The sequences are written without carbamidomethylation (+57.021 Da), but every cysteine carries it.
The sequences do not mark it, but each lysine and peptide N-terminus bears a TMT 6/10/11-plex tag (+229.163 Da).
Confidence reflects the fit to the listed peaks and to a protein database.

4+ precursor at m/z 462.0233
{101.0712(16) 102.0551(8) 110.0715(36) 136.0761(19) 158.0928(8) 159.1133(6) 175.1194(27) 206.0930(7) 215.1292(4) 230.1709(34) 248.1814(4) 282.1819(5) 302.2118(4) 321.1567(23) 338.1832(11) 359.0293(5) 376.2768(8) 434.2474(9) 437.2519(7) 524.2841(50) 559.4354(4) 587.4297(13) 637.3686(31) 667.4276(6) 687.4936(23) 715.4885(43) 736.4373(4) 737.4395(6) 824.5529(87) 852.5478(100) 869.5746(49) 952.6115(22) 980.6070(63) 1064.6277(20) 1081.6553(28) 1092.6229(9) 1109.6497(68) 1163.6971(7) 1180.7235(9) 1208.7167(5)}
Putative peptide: KQHQEVISVYR
Conf.: 0.99
Precursor error: -1.8 ppm
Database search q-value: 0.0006
Organism: Homo sapiens
Stretches of unproven order: none
Matched peaks: y1 (175.1194), y2 (338.1832), y3 (437.2519), y4 (524.2841), y5 (637.3686), y6 (736.4373), b1 (587.4297), b2 (715.4885), b3 (852.5478), b4 (980.6070), b5 (1109.6497), b6 (1208.7167), y1-NH3 (158.0928), y2-NH3 (321.1567), b5-NH3 (1092.6229), a1 (559.4354), a2 (687.4936), a3 (824.5529), a4 (952.6115), a5 (1081.6553), a6 (1180.7235), immonium Q (101.0712), immonium E (102.0551), immonium H (110.0715), immonium Y (136.0761), tag ion (230.1709)

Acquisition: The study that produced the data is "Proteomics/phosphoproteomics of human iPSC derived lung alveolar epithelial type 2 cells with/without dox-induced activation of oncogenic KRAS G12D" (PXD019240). The sample originates from Homo sapiens. Sample conditions: strain: iPSC line with NKX2-1 GFP and SFTPC tdTomato reporters; material: iPSC-derived alveolar epithelial type 2 cells; genotype: doxycycline-inducible KRAS G12D in AAVS1; extract: whole proteome; tmt mix: doxycycline vs vehicle. The proteins had been digested by trypsin. Tandem mass spectra were obtained on Q Exactive HF-X. Where isotope peaks gave a fragment's charge, it was converted to its singly charged m/z.